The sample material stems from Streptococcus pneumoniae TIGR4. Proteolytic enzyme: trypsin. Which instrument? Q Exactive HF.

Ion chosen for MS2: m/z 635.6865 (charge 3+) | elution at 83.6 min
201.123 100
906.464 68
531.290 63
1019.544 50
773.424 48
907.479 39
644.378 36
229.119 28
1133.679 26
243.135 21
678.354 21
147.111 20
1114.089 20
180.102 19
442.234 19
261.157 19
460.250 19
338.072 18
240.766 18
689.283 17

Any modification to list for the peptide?
No modifications to list.

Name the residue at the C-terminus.
Lysine (K)

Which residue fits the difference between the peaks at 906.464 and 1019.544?
The interval measures 113.080 and matches leucine or isoleucine (L/I), residue mass 113.084.

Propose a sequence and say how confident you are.
1) DLLAVHGAELLEIAQANK (0.99)

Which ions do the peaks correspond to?
y1 147.111; a2 201.123; b2 229.119; internal EL 243.135; y2 261.157; y4 460.250; y5 531.290; y6 644.378; y7 773.424; b9 906.464; b10 1019.544

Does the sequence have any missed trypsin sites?
There are none.

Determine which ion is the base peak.
The peak at m/z 201.123 comes from a2, that is, the first 2 residues (DL), charge 1+, minus CO.